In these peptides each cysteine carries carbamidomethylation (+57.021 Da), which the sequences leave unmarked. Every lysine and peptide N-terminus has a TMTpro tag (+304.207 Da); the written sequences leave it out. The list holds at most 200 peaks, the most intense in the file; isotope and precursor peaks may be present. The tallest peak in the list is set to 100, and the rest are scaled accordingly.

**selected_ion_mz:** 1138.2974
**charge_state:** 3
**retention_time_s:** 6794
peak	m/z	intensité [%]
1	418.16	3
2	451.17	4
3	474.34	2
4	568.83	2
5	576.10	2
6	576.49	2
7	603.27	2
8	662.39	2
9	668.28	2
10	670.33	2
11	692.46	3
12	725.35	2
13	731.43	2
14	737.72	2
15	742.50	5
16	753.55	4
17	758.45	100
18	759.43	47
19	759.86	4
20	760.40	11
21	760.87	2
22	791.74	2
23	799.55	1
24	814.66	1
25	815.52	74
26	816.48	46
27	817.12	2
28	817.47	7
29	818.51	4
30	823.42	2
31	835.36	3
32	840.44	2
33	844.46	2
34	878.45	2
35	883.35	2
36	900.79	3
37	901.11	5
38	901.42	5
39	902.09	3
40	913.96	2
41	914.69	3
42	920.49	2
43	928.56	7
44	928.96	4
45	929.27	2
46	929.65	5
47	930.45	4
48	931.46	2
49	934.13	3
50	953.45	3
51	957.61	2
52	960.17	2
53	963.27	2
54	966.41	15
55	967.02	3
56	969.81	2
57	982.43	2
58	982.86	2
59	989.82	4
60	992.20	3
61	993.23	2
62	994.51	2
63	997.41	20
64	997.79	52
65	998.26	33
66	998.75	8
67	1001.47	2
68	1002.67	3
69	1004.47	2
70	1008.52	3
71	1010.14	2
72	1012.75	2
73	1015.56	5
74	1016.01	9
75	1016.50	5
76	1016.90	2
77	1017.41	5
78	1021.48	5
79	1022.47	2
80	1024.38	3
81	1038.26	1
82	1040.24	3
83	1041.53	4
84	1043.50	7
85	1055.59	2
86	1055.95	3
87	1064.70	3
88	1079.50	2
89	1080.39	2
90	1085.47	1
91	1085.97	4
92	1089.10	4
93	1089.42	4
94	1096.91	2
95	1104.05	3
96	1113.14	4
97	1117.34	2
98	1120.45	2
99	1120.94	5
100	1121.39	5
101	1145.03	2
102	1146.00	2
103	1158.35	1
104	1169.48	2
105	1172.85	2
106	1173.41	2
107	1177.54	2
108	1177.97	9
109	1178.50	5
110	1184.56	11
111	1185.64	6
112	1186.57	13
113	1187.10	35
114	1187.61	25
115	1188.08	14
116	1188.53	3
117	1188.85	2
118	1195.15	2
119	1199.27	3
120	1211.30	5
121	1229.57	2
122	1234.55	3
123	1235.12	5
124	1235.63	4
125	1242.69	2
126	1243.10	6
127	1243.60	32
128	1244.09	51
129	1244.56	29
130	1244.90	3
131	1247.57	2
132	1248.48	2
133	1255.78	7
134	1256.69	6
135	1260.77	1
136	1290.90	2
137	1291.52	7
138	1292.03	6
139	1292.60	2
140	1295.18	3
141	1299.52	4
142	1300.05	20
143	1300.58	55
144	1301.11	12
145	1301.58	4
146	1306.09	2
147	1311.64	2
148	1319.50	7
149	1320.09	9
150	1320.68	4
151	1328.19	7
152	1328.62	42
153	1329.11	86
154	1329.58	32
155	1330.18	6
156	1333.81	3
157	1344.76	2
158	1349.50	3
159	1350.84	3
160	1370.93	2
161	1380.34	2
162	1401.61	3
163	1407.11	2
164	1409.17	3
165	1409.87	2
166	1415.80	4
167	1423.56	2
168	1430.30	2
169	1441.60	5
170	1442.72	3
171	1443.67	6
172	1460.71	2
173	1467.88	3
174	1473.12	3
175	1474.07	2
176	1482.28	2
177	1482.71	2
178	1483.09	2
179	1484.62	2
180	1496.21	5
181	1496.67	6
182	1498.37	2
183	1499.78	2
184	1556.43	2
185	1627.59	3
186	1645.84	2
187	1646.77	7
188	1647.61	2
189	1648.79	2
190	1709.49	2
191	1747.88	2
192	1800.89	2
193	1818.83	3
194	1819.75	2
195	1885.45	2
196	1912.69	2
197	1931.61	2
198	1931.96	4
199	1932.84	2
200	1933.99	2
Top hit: LSASTADAYADAGFTAIVQDVILGPPLK [highly likely]
Molecular formula: C143[13C]14H252N32[15N]4O47
Calculated monoisotopic mass: 3411.8787 Da
Share of listed intensity explained: 35%
Observed mass: 3411.870 Da
Residues the ladder does not order: L1-A6, D7-A8, A10-A12, G13-I17, Q19-V21, P25-K28
Peak assignments: [(758.45, "y4"), (759.43, "y4 iso1"), (815.52, "y5"), (816.48, "y5 iso1"), (835.36, "b6"), (928.56, "y6"), (966.41, "b17++"), (1016.01, "b18++"), (1021.48, "b8"), (1022.47, "b8 iso1"), (1177.97, "b21-H2O++ or b21-NH3++"), (1184.56, "b9"), (1185.64, "b9 iso1"), (1187.10, "b21++"), (1187.61, "y20-H2O++"), (1243.60, "b22++"), (1300.05, "b23++"), (1328.62, "b24++"), (1441.60, "b12"), (1442.72, "b12 iso1")]

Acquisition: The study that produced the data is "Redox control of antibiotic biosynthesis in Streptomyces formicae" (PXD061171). The analysed material came from Streptomyces formicae. Proteolytic enzyme: trypsin. Recorded with CID fragmentation (instrument: Orbitrap Eclipse). MS2 resolution: low (0.5 m/z tolerance).